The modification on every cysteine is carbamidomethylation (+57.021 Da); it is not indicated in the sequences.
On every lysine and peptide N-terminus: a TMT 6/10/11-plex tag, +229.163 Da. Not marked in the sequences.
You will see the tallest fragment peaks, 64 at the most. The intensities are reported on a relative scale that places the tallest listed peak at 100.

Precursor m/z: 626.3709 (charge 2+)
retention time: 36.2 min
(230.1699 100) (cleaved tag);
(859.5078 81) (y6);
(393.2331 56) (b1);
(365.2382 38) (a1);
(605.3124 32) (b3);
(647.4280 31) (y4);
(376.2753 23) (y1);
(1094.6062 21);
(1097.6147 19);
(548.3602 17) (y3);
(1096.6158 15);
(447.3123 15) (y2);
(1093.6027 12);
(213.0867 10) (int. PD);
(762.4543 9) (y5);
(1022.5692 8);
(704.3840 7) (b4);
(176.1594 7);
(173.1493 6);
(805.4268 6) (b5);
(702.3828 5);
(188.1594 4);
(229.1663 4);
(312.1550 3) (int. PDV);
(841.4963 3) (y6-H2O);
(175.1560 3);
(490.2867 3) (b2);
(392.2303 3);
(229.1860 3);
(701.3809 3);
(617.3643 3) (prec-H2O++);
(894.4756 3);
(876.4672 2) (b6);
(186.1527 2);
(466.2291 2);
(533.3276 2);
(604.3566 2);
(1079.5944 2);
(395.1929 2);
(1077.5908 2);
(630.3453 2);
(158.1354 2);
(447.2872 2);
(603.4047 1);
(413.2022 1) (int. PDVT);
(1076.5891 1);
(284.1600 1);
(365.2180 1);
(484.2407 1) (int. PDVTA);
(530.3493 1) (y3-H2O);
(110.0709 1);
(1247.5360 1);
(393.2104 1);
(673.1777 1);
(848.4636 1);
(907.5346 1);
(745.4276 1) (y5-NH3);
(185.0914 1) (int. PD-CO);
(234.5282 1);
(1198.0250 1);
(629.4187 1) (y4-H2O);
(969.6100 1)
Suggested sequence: YPDVTAK (confidence 99%)
Modified residues: only the fixed ones
Chemical formula: C52[13C]8H96N10[15N]2O16
Explained intensity: 75%
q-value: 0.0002

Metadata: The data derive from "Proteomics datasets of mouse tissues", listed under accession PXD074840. Taxon: Mus musculus. Tissue lysis in RIPA, acetone precipitation, trypsin digestion, TMT11plex labelling, ZIC-HILIC glycopeptide enrichment; Vanquish Neo nanoLC, Orbitrap Exploris 240, DDA stepped HCD. The sample: strain: C57BL/6N; sex: male and female mixed in TMT set. Proteins were cut into peptides with trypsin. Mass spectrometer: Orbitrap Exploris 240. Fragmentation method: HCD.